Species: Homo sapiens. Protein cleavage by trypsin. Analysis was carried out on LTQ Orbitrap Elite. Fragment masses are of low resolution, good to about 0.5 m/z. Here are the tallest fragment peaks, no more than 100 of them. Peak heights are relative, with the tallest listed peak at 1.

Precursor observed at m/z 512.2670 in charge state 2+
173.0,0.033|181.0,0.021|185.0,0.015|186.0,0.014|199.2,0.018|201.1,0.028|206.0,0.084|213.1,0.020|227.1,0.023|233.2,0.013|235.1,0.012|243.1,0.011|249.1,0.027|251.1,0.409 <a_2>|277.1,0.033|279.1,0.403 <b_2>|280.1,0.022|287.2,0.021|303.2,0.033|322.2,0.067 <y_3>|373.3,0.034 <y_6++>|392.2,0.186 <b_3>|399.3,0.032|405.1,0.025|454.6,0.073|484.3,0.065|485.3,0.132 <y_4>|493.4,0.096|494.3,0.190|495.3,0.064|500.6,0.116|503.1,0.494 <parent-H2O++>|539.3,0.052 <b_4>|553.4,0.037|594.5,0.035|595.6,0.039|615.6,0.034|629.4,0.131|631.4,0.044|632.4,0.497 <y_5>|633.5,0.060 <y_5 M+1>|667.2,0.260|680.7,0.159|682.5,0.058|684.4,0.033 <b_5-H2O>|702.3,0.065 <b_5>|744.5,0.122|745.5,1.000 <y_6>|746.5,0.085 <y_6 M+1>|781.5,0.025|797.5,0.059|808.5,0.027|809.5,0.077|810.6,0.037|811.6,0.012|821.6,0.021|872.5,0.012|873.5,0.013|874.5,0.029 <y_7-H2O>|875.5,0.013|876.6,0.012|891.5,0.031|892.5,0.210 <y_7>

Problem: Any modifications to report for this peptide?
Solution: Yes, the following: a SILAC label on K8.

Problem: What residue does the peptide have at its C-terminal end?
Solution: K (lysine).

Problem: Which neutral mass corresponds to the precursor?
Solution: 1022.519 Da = 2 × (m/z − 1.00728).

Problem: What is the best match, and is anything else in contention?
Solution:
  MFIFYGNK[Label:2H(4)] | high

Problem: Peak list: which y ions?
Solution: y3, y4, y5, y6 and y7.

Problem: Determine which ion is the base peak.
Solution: The ion observed at m/z 745.5 is y_6. It represents the last 6 residues (IFYGNK), charge 1+.

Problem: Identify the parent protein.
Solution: AP-2 complex subunit alpha-2 (AP2A2, O94973), residues 738 to 745.

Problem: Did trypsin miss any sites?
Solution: Zero missed sites.